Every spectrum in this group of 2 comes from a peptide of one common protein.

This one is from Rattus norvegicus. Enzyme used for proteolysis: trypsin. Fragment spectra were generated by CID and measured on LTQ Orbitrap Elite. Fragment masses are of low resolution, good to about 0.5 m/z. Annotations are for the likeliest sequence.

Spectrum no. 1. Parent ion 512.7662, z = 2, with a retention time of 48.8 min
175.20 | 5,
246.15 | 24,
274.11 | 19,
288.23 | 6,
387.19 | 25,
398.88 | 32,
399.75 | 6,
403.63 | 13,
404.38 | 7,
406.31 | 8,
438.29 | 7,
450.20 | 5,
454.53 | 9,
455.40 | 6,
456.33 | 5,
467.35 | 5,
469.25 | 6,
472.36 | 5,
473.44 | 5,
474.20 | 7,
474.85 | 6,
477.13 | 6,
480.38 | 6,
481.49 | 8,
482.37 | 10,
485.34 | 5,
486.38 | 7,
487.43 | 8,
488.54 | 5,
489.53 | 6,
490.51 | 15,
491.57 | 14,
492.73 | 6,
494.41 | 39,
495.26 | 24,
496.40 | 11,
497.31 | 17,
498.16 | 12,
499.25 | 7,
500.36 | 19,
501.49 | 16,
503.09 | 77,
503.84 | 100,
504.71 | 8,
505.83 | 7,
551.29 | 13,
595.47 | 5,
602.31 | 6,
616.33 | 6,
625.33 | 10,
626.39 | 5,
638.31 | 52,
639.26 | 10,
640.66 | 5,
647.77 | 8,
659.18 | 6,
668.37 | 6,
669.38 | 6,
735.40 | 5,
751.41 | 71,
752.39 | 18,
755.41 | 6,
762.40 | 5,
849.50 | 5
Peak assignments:
175.20: y1
450.20: y3
551.29: y4
638.31: y5
751.41: y6
274.11: b2
387.19: b3
474.20: b4
246.15: a2
503.84: precursor-H2O++
639.26: y5 isotope
752.39: y6 isotope
Putative peptide: C(cam)LLSTQFR [98%]

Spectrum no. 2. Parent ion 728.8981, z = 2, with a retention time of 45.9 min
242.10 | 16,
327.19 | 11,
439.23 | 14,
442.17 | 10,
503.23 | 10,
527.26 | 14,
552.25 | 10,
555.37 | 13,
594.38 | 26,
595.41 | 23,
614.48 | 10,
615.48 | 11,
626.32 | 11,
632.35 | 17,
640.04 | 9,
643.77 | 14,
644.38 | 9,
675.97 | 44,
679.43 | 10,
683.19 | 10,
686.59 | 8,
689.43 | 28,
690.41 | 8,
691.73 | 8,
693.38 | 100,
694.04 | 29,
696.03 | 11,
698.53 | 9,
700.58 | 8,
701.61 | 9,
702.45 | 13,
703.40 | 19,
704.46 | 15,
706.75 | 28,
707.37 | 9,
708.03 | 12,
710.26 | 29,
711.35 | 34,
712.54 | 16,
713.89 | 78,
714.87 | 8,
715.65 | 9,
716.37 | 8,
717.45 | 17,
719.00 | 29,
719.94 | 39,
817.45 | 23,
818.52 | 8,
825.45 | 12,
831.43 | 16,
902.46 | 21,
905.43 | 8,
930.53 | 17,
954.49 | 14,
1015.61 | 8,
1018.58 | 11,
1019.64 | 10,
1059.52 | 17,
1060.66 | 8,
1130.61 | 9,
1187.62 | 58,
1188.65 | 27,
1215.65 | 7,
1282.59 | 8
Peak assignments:
439.23: y3
552.25: y4
689.43: y5
817.45: y6
930.53: y7
1059.52: y8
1130.61: y9
1187.62: y10
594.38: y10++
327.19: b3
527.26: b5
905.43: b8
1018.58: b9
1282.59: b11
242.10: a2
719.94: precursor-H2O++
690.41: y5 isotope
818.52: y6 isotope
1060.66: y8 isotope
1188.65: y10 isotope
Putative peptide: (cam)-IVGAEIQHITYR [85%]

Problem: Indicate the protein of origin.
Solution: Peroxidasin (Pxdn, A0A0G2JWB6).

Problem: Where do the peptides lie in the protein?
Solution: IVGAEIQHITYR (1018-1029), CLLSTQFR (1231-1238).

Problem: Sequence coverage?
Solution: 20 of 1475 residues covered (1%).